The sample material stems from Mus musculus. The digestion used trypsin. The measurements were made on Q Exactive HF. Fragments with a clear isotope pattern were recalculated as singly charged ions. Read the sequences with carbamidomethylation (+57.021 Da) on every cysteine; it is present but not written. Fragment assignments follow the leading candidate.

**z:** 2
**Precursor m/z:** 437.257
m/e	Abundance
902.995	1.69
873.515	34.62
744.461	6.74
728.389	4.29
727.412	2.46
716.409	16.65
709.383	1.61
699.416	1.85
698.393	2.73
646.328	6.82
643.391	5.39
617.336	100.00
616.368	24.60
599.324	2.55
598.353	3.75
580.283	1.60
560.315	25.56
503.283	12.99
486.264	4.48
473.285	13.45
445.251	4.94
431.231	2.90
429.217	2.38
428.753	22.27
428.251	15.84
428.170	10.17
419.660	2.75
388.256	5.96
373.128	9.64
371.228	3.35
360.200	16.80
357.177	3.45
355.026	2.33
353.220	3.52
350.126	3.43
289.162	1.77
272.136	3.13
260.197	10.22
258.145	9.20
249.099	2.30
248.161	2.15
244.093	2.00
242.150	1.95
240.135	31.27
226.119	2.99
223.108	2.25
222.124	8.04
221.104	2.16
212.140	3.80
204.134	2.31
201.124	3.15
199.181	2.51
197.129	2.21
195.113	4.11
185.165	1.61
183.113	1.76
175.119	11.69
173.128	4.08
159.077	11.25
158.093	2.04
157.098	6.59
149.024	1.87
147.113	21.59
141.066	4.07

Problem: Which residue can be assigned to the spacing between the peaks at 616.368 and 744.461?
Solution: The step is 128.093; lysine (K) has residue mass 128.095 and matches it.

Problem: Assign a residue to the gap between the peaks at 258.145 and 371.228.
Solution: The gap amounts to 113.083; the matching residue is leucine or isoleucine (L/I) at residue mass 113.084.

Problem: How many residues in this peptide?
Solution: It contains 7 residues.

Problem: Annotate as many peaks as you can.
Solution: 240.135 [b2-H2O], 616.368 [y5], 147.113 [y1], 428.251 [parent-H2O²⁺], 503.283 [y4], 260.197 [y2], 258.145 [b2], 744.461 [y6], 388.256 [y3], 598.353 [y5-H2O], 353.220 [b3-H2O], 357.177 [LDQ internal], 371.228 [b3], 709.383 [b6-H2O]

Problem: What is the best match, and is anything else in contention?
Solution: EKLDQLK (very strong, 99%)

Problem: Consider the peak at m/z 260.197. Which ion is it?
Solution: That peak, m/z 260.197, is y2: the last 2 residues (LK), charge 1+.

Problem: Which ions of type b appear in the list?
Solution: b2 and b3.

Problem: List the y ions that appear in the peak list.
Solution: y1, y2, y3, y4, y5 and y6.

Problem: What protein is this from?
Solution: Leucine--tRNA ligase, cytoplasmic (Lars1, Q8BMJ2), residues 655 to 661.